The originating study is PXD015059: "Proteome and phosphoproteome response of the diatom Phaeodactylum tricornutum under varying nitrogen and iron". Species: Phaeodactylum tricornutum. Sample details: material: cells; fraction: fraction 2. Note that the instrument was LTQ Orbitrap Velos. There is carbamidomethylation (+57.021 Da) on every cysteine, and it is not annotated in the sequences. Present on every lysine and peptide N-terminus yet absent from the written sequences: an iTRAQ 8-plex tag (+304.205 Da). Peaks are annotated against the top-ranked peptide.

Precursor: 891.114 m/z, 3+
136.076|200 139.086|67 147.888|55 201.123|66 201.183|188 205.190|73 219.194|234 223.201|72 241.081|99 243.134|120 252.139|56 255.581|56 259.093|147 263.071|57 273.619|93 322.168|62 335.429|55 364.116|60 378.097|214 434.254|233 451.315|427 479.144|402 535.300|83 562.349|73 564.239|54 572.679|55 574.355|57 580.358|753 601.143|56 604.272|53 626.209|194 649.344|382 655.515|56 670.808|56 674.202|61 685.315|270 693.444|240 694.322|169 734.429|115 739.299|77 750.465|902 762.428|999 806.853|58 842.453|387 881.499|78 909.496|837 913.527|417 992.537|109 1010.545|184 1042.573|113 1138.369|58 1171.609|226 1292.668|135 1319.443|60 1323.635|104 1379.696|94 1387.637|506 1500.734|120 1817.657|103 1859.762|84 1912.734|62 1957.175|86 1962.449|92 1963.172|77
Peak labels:
imm(Y)	136.076
int. EE-H2O	241.081
int. IE	243.134
int. EE	259.093
int. M(ox)D	263.071
int. TM(ox)D	364.116
int. M(ox)DD	378.097
b1	434.254
y1	451.315
int. TM(ox)DD	479.144
b2	535.300
y2-H2O	562.349
y2	580.358
b3	649.344
y3	693.444
a4	734.429
y4	750.465
b4	762.428
a5	881.499
b5	909.496
y5	913.527
b6-H2O	992.537
b6	1010.545
y6	1042.573
y7	1171.609
b9-CH4SO	1323.635
b9	1387.637
Hits:
1. ETNIFTM(ox)DDIEEYGIEK (firm)
Mods: oxidation on M7
Formula: C103[13C]14H183N25[15N]2O41S
Monoisotopic mass: 2670.3196 Da
Intensity explained: 69%
Backbone bonds with an ion: 14 of 16